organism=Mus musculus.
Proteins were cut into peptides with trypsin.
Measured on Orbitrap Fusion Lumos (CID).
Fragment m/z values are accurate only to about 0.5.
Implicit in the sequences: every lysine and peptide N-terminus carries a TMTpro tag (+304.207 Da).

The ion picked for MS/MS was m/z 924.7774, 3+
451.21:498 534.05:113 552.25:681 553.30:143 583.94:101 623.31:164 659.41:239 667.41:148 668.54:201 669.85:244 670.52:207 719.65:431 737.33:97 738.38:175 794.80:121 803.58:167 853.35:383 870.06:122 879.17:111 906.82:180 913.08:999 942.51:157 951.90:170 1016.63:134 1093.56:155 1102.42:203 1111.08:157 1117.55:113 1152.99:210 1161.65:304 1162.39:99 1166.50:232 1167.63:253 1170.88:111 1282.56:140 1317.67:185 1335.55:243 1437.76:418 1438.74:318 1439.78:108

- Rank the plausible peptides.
  QYANDNGVDGVW[+31.9898]TYDDATK (0.90)

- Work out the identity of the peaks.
  - y1, 451.21
- y2, 552.25
- y3, 623.31
- y4, 738.38
- y5, 853.35
- y7, 1117.55
- y8, 1335.55
- y8(2+), 668.54
- y18(2+), 1170.88
- b3, 667.41
- b8, 1166.50
- b8(2+), 583.94
- b10(2+), 669.85
- b11, 1437.76
- b11(2+), 719.65
- b13(2+), 879.17
- b17(2+), 1111.08
- b18(2+), 1161.65
- y10-18(2+), 737.33
- y11-18(2+), 794.80
- b13-18(2+), 870.06
- y2+i, 553.30
- b11+i, 1438.74

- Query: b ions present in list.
  b3, b8, b10, b11, b13, b17 and b18.

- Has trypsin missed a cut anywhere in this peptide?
  The peptide contains none.

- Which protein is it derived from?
  Immunoglobulin G-binding protein G (spg, P06654, Streptococcus sp.), residues 328 to 346.

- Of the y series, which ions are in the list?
  y1, y2, y3, y4, y5, y7, y8 and y18.